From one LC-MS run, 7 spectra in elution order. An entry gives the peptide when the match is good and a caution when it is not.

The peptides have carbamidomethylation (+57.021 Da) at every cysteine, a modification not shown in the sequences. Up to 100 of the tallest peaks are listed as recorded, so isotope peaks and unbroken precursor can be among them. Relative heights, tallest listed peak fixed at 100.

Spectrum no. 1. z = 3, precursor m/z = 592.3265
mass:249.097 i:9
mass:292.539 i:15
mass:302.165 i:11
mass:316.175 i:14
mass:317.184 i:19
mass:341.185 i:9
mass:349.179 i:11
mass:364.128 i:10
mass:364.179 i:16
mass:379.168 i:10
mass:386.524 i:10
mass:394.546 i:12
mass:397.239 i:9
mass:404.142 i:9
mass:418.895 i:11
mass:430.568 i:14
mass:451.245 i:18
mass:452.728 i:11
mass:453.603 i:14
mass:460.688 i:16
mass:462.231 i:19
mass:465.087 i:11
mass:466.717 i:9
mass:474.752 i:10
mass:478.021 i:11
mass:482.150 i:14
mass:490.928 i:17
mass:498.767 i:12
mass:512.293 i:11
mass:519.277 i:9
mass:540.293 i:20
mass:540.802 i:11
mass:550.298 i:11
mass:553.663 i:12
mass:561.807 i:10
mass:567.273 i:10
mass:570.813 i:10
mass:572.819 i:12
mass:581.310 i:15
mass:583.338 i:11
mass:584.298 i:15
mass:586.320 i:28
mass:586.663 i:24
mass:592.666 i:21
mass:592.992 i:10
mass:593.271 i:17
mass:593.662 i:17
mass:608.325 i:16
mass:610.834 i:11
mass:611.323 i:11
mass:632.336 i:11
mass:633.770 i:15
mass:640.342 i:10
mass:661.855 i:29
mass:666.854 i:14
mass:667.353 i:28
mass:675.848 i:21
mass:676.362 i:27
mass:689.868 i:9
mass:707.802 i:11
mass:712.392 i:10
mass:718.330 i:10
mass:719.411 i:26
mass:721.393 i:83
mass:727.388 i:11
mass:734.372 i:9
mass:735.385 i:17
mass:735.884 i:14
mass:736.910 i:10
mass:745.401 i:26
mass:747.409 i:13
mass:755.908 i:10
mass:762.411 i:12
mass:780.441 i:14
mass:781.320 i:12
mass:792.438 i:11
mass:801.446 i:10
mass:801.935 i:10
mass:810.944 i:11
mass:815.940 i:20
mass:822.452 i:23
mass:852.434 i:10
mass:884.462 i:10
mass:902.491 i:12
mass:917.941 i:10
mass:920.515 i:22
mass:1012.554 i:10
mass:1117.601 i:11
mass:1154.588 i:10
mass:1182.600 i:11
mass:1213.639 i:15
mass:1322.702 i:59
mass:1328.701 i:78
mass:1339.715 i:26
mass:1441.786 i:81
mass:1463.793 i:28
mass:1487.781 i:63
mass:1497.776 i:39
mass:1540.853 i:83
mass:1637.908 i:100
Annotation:
719.411 → y6
1012.554 → y8
570.813 → y9 2+
1328.701 → y11
1441.786 → y12
721.393 → y12 2+
1540.853 → y13
1637.908 → y14
561.807 → y9-H2O 2+
712.392 → y12-H2O 2+
762.411 → y13-NH3 2+
810.944 → y14-NH3 2+
316.175 → b3-H2O
745.401 → b7-H2O
632.336 → b11-H2O 2+
675.848 → b12-H2O 2+
1497.776 → b13-H2O
586.320 → p-H2O 3+
519.277 → QHRP internal
Candidate peptides: {"HPVITSQHRPQSFLK": "high"}
Precursor error: -3.5 ppm
Share of listed intensity explained: 35%
Precursor neutral mass: 1773.958 Da

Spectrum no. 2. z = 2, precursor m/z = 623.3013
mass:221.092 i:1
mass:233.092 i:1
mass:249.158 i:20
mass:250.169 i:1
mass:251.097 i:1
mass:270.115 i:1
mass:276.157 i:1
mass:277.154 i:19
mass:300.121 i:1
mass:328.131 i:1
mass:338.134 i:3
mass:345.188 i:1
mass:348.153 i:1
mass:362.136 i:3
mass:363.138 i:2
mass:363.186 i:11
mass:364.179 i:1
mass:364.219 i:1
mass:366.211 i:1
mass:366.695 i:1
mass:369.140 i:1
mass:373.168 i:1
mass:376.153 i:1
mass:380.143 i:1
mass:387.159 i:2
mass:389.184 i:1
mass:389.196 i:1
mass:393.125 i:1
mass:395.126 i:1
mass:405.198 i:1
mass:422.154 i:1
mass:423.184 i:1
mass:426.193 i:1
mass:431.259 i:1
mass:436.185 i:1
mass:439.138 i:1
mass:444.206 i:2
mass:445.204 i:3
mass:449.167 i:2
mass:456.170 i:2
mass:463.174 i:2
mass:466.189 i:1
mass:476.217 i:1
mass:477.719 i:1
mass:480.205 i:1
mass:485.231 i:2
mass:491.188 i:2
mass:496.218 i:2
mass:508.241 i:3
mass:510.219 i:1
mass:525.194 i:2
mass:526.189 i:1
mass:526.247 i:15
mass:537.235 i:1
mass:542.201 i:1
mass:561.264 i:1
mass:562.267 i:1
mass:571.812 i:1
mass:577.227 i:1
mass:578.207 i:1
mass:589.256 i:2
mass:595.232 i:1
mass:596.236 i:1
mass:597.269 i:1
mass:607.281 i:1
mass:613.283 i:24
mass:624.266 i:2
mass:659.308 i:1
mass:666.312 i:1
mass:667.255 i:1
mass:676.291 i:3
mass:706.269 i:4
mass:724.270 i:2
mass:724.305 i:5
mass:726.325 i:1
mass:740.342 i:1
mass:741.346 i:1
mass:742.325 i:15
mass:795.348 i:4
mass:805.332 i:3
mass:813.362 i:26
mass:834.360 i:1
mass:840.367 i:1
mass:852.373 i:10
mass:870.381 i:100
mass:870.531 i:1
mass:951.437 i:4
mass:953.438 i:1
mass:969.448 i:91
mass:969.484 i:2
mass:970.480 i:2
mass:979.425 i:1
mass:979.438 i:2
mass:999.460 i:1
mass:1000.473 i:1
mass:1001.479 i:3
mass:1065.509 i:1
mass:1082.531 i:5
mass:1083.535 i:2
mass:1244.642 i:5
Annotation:
276.157 → y2
363.186 → y3
526.247 → y4
613.283 → y5
742.325 → y6
813.362 → y7
870.381 → y8
969.448 → y9
485.231 → y9 2+
1082.531 → y10
277.154 → b2
508.241 → y4-H2O
724.305 → y6-H2O
795.348 → y7-H2O
852.373 → y8-H2O
951.437 → y9-H2O
476.217 → y9-H2O 2+
1065.509 → y10-NH3
249.158 → a2
338.134 → SYS internal
362.136 → ESY-H2O internal
380.143 → ESY internal
1083.535 → y10 M+1
Candidate peptides: {"YLVGAESYSEK": "high"}
Precursor error: -3.6 ppm
Share of listed intensity explained: 77%
Precursor neutral mass: 1244.588 Da

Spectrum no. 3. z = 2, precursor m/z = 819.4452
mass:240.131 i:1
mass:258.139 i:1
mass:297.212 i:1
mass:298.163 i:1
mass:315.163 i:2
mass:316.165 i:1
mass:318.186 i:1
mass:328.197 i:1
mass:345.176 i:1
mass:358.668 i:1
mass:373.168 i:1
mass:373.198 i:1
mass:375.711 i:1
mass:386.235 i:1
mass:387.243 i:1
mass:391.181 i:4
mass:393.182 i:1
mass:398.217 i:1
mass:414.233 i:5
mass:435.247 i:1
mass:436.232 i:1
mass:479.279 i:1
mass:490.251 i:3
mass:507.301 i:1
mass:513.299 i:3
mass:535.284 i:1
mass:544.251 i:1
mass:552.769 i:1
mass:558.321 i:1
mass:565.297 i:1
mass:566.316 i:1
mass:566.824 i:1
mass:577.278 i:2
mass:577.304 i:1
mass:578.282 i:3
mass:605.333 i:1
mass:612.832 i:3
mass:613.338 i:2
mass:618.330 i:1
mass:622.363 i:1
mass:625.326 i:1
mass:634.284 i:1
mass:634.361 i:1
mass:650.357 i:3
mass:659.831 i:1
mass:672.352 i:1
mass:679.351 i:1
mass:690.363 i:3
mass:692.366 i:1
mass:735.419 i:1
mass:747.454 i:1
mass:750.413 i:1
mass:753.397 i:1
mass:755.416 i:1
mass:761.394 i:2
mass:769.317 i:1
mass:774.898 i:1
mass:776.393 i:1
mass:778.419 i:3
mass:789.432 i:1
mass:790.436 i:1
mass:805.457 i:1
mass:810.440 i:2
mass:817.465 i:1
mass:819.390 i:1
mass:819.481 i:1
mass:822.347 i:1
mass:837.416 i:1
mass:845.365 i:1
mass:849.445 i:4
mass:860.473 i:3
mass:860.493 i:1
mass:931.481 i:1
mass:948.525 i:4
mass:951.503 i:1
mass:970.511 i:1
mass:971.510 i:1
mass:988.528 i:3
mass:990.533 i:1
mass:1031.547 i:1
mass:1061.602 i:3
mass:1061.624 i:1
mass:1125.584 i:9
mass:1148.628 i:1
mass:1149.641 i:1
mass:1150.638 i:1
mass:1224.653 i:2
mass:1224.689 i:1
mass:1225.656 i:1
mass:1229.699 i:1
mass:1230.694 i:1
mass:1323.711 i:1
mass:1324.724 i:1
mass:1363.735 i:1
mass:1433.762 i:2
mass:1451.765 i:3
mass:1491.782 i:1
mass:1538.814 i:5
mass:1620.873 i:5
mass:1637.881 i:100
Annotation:
391.181 → y3
490.251 → y4
577.278 → y5
690.363 → y6
789.432 → y7
860.473 → y8
988.528 → y9
1125.584 → y10
1224.653 → y11
612.832 → y11 2+
1323.711 → y12
1451.765 → y13
1538.814 → y14
315.163 → b3
414.233 → b4
513.299 → b5
650.357 → b6
778.419 → b7
849.445 → b8
948.525 → b9
1061.602 → b10
1148.628 → b11
1491.782 → b14
258.139 → y2-H2O
373.168 → y3-H2O
672.352 → y6-H2O
970.511 → y9-H2O
971.510 → y9-NH3
1433.762 → y13-H2O
761.394 → b7-NH3
931.481 → b9-NH3
566.316 → b11-NH3 2+
1229.699 → b12-H2O
386.235 → a4
622.363 → a6
810.440 → p-H2O 2+
1637.881 → p
316.165 → b3 M+1
613.338 → y11 2+ M+1
1225.656 → y11 M+1
1230.694 → b12-H2O M+1
1324.724 → y12 M+1
Candidate peptides: {"VSQVVHQAVLSVDEK": "high"}
Precursor error: -1.6 ppm
Share of listed intensity explained: 81%
Precursor neutral mass: 1636.876 Da

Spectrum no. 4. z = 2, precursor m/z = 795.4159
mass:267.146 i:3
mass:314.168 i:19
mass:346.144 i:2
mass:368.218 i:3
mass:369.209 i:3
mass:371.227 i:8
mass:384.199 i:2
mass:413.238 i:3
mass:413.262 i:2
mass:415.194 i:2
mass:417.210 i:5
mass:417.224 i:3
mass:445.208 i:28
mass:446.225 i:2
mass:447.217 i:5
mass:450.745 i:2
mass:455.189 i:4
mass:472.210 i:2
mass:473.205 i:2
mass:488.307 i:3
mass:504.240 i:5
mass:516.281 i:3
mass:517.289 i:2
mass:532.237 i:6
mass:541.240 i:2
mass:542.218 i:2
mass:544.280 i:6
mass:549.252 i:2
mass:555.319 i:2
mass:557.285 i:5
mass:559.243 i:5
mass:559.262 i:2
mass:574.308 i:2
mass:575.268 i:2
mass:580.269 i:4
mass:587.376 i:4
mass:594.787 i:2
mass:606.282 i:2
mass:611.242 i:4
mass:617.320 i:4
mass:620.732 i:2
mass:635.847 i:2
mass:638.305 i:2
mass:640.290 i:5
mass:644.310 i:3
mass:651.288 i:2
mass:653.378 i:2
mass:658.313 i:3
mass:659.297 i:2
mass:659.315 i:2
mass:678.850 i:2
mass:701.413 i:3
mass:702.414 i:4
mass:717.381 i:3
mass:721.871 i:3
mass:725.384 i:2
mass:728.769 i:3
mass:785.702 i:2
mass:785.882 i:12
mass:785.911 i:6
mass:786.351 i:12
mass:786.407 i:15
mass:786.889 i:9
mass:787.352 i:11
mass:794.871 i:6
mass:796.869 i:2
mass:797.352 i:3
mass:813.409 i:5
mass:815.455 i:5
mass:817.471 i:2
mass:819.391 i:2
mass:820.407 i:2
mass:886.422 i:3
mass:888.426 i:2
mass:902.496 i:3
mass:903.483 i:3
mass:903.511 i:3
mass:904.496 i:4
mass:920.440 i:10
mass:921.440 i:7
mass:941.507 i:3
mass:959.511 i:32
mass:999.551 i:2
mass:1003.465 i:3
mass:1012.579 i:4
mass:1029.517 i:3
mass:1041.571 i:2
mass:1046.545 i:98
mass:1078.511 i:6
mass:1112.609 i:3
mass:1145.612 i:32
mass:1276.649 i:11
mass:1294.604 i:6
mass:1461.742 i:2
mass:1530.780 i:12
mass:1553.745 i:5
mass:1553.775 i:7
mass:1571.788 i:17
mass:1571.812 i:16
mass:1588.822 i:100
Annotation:
488.307 → y4
587.376 → y5
701.413 → y6
815.455 → y7
902.496 → y8
959.511 → y9
1046.545 → y10
1145.612 → y11
1276.649 → y12
314.168 → b3
445.208 → b4
544.280 → b5
1003.465 → b10
371.227 → y3-H2O
941.507 → y9-H2O
1029.517 → y10-NH3
516.281 → a5
786.407 → p-H2O 2+
346.144 → DVM internal
415.194 → SNNV internal
Candidate peptides: {"VDVMVSGSNNVVEIK": "high"}
Precursor error: +2.6 ppm
Share of listed intensity explained: 40%
Precursor neutral mass: 1588.817 Da

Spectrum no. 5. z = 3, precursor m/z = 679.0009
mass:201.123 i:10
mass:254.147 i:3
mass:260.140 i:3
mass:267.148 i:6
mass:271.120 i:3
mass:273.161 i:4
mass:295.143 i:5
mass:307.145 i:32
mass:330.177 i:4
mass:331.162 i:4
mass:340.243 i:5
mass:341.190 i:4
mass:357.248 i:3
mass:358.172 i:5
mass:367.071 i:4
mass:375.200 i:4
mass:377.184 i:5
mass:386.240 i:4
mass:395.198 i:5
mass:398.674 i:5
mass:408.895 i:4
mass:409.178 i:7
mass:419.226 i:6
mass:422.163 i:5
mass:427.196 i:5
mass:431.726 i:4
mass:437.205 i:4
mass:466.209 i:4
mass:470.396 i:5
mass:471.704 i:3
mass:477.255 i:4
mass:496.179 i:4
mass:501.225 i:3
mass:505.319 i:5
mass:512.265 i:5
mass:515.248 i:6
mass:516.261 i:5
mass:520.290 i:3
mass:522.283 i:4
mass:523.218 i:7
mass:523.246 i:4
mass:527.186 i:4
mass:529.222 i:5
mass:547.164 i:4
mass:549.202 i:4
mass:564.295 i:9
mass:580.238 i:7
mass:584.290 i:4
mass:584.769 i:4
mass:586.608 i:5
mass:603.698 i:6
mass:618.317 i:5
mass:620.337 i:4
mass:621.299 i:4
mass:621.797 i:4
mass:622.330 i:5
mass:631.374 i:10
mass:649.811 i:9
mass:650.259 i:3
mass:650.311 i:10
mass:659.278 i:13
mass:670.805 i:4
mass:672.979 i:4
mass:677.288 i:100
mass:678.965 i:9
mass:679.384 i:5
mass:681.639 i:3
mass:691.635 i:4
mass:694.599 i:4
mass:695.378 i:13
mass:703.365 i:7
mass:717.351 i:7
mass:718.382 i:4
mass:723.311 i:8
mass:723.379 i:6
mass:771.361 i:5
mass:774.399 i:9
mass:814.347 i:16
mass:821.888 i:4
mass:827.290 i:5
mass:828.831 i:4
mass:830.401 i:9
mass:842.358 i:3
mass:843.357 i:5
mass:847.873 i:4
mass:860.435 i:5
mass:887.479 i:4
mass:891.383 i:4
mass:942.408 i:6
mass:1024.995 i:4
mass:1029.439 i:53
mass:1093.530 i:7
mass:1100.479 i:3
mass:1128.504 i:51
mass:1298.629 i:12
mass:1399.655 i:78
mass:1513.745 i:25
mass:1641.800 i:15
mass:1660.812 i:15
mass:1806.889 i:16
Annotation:
307.145 → y2
422.163 → y3
523.218 → y4
580.238 → y5
677.288 → y6
814.347 → y7
942.408 → y8
471.704 → y8 2+
1029.439 → y9
1128.504 → y10
621.299 → y11 2+
1298.629 → y12
649.811 → y12 2+
1399.655 → y13
830.401 → y15 2+
1806.889 → y16
523.246 → b4
659.278 → y6-H2O
398.674 → y7-H2O 2+
1641.800 → y15-H2O
821.888 → y15-NH3 2+
358.172 → b3-H2O
618.317 → b5-H2O
201.123 → a2
267.148 → FF-CO internal
295.143 → FF internal
419.226 → FLTG internal
621.797 → y11 2+ M+1
650.311 → y12 2+ M+1
Candidate peptides: {"EVFFLTGIVSQHPGTDCK": "high"}
Precursor error: -3.5 ppm
Share of listed intensity explained: 57%
Precursor neutral mass: 2033.981 Da

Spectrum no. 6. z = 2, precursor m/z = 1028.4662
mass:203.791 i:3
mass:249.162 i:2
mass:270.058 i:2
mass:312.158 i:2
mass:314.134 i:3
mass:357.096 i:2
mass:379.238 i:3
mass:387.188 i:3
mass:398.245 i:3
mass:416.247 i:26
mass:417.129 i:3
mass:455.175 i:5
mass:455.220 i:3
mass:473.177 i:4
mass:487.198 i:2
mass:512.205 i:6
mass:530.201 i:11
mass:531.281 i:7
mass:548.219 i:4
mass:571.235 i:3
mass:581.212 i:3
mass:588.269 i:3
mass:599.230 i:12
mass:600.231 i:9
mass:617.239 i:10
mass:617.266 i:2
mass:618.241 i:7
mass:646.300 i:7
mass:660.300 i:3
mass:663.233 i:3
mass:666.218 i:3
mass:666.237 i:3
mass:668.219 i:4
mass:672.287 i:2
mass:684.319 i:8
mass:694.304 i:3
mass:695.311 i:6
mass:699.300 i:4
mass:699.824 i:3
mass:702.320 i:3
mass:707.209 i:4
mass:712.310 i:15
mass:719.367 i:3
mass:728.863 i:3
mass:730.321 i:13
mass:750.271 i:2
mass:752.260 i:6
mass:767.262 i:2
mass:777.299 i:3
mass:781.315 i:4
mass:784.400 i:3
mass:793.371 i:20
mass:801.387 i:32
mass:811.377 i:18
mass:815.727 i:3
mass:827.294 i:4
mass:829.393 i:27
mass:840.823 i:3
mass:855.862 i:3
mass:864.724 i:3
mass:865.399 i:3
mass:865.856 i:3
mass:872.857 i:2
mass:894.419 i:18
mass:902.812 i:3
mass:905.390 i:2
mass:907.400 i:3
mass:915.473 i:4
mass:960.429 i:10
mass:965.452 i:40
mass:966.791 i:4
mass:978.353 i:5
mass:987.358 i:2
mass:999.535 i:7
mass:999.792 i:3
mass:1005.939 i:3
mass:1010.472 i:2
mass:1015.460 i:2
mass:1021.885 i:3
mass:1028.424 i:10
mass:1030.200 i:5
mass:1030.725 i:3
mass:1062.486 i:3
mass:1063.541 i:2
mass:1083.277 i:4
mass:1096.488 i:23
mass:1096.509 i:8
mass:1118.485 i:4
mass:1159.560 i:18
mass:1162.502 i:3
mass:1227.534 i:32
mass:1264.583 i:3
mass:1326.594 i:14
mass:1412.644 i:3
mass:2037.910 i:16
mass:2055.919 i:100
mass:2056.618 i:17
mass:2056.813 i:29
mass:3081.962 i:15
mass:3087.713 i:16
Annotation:
416.247 → y4
531.281 → y5
646.300 → y6
793.371 → y7
894.419 → y8
965.452 → y9
1096.488 → y10
1227.534 → y11
1326.594 → y12
907.400 → y17 2+
473.177 → b4
530.201 → b5
617.239 → b6
730.321 → b7
829.393 → b8
960.429 → b9
1162.502 → b11
398.245 → y4-H2O
455.175 → b4-H2O
512.205 → b5-H2O
599.230 → b6-H2O
712.310 → b7-H2O
811.377 → b8-H2O
2055.919 → p
600.231 → b6-H2O M+1
618.241 → b6 M+1
Candidate peptides: {"EIDDGSIVMMATFDDPATK": "high"}
Precursor error: +0.1 ppm
Share of listed intensity explained: 54%
Precursor neutral mass: 2054.918 Da

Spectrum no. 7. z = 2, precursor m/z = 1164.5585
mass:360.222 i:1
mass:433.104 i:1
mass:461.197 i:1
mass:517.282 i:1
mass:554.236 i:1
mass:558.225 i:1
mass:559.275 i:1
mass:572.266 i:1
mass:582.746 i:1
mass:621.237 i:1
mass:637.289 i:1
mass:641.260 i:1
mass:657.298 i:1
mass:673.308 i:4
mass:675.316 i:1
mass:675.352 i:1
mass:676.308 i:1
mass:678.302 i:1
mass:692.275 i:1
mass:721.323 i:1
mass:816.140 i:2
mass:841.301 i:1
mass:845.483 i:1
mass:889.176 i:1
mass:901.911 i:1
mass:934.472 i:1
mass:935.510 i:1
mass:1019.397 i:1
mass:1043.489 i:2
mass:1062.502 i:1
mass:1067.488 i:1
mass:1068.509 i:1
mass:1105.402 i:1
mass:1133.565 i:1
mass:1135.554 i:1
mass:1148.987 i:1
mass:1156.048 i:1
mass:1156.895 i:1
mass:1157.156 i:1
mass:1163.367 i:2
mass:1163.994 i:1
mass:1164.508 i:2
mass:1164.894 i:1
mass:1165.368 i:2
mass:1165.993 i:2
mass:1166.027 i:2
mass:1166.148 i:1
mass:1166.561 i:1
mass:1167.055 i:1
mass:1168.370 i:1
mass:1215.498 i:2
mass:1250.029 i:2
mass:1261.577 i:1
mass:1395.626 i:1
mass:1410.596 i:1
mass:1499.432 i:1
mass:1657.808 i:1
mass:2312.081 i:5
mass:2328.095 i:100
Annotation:
360.222 → y3
1067.488 → y10
1395.626 → y13
673.308 → b7
1062.502 → b10
1133.565 → b11
934.472 → y9-H2O
1156.048 → p-NH3 2+
2328.095 → p
Candidate peptides: {"VGSSENVFLEAQDYSGGDLNVK": "low"}
Precursor neutral mass: 2327.102 Da

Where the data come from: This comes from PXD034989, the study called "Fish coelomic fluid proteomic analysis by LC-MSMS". Cleaved with trypsin. Spectra were acquired on timsTOF Pro.